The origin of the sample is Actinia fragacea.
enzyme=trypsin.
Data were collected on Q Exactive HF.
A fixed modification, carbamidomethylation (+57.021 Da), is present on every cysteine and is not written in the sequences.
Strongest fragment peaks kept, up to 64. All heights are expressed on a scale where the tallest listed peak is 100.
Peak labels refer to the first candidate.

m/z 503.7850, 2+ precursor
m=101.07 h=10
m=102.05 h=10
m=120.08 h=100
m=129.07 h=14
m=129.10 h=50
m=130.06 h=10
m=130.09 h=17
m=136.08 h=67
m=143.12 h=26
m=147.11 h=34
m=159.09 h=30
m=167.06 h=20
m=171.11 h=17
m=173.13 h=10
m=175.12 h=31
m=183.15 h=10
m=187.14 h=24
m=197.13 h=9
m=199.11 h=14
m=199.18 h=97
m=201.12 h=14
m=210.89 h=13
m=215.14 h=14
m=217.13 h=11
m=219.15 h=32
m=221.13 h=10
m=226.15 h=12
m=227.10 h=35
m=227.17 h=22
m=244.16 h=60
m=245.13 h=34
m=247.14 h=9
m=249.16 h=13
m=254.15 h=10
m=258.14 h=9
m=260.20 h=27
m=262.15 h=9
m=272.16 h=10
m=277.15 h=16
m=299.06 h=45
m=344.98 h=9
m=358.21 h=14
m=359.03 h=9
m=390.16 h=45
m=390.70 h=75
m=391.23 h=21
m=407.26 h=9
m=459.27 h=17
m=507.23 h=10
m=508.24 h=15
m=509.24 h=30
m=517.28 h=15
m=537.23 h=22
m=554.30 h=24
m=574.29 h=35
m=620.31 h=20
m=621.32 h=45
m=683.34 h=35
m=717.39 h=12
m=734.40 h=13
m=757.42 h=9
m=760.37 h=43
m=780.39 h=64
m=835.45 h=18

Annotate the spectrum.
102.05 is imm(E), 120.08 is imm(F), 129.10 is y1-H2O+, 130.09 is y1-NH3+, 136.08 is imm(Y), 147.11 is y1+, 199.18 is a2+, 226.15 is y2-H2O+, 227.17 is b2+, 244.16 is y2+, 390.16 is PEY internal, 390.70 is y6++, 391.23 is y3+, 537.23 is PEYF internal, 554.30 is y4+, 683.34 is y5+, 780.39 is y6+

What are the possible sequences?
* LLPEYFPK (prob. 0.99)

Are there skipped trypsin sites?
Missed sites: 0.

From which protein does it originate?
5-oxoprolinase-like (LOC116292573, A0A6P8HIV0, Actinia tenebrosa), residues 407 to 414.

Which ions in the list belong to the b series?
b2.

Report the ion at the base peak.
Ion: imm(F). m/z: 120.08. Corresponds to the immonium ion of phenylalanine.